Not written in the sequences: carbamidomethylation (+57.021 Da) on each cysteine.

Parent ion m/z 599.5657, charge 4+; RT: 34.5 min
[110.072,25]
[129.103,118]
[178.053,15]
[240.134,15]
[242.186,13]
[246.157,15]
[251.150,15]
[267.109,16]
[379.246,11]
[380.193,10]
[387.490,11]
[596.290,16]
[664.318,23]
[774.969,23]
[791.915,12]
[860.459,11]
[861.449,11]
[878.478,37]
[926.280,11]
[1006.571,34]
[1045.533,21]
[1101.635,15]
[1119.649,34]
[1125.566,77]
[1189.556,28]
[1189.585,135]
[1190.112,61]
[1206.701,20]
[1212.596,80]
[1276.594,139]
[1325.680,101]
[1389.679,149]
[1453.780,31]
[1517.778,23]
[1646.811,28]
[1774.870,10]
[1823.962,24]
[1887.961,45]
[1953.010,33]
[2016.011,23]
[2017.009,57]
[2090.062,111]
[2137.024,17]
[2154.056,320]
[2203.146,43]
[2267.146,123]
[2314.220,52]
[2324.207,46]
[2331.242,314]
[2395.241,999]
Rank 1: KLHELQEKLSPLGEEM[Oxidation]RDRA (near certain)
Elemental formula: C101H171N31O34S | Precursor error: +0.5 ppm | Share of listed intensity explained: 75% | Bond coverage: 12 of 19 | Protein's organism: Homo sapiens | Residues the ladder does not order: P11-E15, M16-D18, R19-A20
Explained peaks: 246.157 y2, 664.318 y5, 1189.556 y10, 1276.594 y11, 1389.679 y12, 1517.778 y13, 1646.811 y14, 1774.870 y15, 1887.961 y16, 2017.009 y17, 2154.056 y18, 2267.146 y19, 242.186 b2, 379.246 b3, 878.478 b7, 1006.571 b8, 1119.649 b9, 1206.701 b10, 1212.596 y11-CH4SO, 1325.680 y12-CH4SO, 1453.780 y13-CH4SO, 1823.962 y16-CH4SO, 1953.010 y17-CH4SO, 2090.062 y18-CH4SO, 2137.024 y18-NH3, 2203.146 y19-CH4SO, 1125.566 y19-NH3^2, 860.459 b7-H2O, 861.449 b7-NH3, 1101.635 b9-H2O, 2395.241 prec, 380.193 internal-LHE, 110.072 imm H

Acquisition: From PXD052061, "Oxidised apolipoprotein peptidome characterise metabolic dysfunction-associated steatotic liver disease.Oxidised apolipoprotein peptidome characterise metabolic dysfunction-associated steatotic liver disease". This one is from Homo sapiens. Experimental condition: material: serum. The peptides went into the measurement without being digested by a protease. For these measurements the instrument was Q Exactive.